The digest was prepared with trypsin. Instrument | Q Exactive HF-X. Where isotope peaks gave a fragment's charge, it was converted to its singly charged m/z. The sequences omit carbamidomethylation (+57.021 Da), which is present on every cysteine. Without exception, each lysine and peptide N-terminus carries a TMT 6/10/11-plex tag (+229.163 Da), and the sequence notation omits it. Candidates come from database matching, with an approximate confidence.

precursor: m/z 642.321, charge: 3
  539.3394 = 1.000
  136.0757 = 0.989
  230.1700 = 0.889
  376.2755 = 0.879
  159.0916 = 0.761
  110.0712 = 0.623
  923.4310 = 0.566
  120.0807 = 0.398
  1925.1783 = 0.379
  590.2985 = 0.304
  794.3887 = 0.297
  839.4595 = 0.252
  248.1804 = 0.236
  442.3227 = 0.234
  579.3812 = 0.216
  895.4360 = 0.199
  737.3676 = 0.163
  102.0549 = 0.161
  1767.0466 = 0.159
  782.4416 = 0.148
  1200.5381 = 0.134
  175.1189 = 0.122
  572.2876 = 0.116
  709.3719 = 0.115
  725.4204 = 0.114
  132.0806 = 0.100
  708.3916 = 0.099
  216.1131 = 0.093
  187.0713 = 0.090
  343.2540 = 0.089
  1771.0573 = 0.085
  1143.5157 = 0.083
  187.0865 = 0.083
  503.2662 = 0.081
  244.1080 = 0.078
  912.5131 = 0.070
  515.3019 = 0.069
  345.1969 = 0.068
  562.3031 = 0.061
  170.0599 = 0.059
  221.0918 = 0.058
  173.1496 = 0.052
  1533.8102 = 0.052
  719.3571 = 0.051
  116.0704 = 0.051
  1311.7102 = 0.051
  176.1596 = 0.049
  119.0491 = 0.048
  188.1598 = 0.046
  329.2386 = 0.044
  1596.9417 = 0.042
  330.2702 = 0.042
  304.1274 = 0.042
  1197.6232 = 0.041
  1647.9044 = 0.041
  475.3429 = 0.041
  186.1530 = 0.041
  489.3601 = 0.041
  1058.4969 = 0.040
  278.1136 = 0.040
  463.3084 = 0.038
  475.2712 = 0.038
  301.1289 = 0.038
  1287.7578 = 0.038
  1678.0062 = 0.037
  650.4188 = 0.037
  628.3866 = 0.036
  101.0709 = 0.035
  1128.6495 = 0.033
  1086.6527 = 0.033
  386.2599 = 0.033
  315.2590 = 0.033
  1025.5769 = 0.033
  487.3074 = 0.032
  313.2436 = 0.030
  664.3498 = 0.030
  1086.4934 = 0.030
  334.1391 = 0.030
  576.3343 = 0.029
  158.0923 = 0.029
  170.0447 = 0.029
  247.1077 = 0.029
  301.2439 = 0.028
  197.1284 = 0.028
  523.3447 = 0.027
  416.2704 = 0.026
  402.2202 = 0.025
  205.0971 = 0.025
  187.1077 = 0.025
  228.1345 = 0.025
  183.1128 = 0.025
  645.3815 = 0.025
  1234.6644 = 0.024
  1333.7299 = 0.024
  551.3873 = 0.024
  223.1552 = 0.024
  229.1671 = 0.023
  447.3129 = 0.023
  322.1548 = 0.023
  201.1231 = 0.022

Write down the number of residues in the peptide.
13 residues in total.

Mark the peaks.
376.2755 y1+ +K | 539.3394 y2+ +Y | 725.4204 y3+ +W | 782.4416 y4+ +G | 839.4595 y5+ +G | 345.1969 b1+ +D | 402.2202 b2+ +G | 503.2662 b3+ +T | 590.2985 b4+ +S | 737.3676 b5+ +F | 794.3887 b6+ +G | 923.4310 b7+ +E | 1086.4934 b8+ +Y | 1143.5157 b9+ +G | 1200.5381 b10+ +G | 708.3916 y3-NH3+ | 572.2876 b4-H2O+ | 719.3571 b5-H2O+ | 475.2712 a3+ | 562.3031 a4+ | 709.3719 a5+ | 895.4360 a7+ | 1058.4969 a8+ | 187.0713 GE internal | 205.0971 FG internal | 216.1131 GW-CO internal | 221.0918 YG internal | 244.1080 GW internal | 278.1136 YGG internal | 301.1289 GGW internal | 334.1391 FGE internal | 102.0549 Imm-E | 120.0807 Imm-F | 136.0757 Imm-Y | 159.0916 Imm-W | 230.1700 tag ion

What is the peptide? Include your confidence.
DGTSFGEYGGWYK
Certainty: 0.99
Could also be: none found

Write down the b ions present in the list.
b1, b2, b3, b4, b5, b6, b7, b8, b9 and b10.

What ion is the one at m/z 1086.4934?
The peak at m/z 1086.4934 is assigned to b8+, which represents the first 8 residues (DGTSFGEY), charge 1+.

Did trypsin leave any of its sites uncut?
None present.